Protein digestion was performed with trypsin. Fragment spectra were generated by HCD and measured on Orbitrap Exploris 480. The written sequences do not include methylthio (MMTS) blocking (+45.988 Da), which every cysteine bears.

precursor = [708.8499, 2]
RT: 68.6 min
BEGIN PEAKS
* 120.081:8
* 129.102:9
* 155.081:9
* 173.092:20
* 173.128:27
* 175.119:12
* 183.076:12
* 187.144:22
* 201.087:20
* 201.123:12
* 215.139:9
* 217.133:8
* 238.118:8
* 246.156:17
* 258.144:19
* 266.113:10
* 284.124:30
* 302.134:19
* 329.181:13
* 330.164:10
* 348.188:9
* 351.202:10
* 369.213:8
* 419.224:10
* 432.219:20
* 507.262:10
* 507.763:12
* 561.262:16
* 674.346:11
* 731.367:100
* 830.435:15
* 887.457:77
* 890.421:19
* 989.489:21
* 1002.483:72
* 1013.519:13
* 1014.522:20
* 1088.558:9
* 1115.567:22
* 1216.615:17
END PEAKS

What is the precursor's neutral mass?
From (m/z − 1.00728) × 2 we get 1415.685 Da.

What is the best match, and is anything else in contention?
  EATLN(deam)GVGLEGEAR [0.99]

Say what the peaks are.
y1 (175.119), y2 (246.156), y4 (432.219), y5 (561.262), y6 (674.346), y7 (731.367), y8 (830.435), y9 (887.457), y10 (1002.483), y11 (1115.567), y12 (1216.615), b2 (201.087), b3 (302.134), b2-18 (183.076), b3-18 (284.124), a2 (173.092), int. TL-28 (187.144), int. TL (215.139), int. TLN(deam) (330.164)

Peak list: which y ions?
y1, y2, y4, y5, y6, y7, y8, y9, y10, y11 and y12.

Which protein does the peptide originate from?
oligopeptidase A (AXG93_4079s1310, A0A176VT97), residues 260 to 273.

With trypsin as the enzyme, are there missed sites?
It has none.

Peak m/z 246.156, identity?
m/z 246.156 represents y2, namely the last 2 residues (AR), charge 1+.